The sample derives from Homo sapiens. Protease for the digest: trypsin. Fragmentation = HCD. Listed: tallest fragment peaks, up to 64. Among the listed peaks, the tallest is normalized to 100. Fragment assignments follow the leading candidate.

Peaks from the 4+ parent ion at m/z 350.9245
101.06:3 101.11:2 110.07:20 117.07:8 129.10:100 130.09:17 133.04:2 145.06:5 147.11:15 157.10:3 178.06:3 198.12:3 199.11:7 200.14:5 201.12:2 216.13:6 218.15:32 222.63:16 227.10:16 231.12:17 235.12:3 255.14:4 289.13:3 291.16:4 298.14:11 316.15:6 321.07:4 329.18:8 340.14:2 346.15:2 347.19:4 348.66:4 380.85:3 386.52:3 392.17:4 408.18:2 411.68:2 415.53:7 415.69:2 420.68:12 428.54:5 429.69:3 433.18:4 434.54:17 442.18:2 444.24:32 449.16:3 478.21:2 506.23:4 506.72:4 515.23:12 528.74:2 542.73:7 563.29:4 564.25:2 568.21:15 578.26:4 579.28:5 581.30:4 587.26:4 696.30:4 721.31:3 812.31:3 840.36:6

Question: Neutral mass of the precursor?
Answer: 1399.669 Da, the result of (m/z minus 1.00728) times 4.

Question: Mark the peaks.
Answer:
147.11 y(1)
218.15 y(2)
347.19 y(3)
444.24 y(4)
222.63 y(4)++
581.30 y(5)
291.16 y(5)++
515.23 y(8)++
579.28 y(9)++
386.52 y(9)+++
415.53 y(10)+++
434.54 y(11)+++
157.10 b(2)
130.09 y(1)-NH3
200.14 y(2)-H2O
201.12 y(2)-NH3
329.18 y(3)-H2O
563.29 y(5)-H2O
506.23 y(8)-H2O++
506.72 y(8)-NH3++
129.10 a(2)
216.13 a(3)
117.07 internal GS-CO
145.06 internal GS
199.11 internal PE-CO
227.10 internal PE
235.12 internal HP
289.13 internal KC[Carbamidomethyl]
298.14 internal PEA
321.07 internal C[Carbamidomethyl]C[Carbamidomethyl]
433.18 internal GSKC[Carbamidomethyl]
449.16 internal KC[Carbamidomethyl]C[Carbamidomethyl]
101.11 imm. K
110.07 imm. H
133.04 imm. C(cam)

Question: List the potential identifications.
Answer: VGSKC[Carbamidomethyl]C[Carbamidomethyl]KHPEAK - 99%

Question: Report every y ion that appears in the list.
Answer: y1, y2, y3, y4, y5, y8, y9, y10 and y11.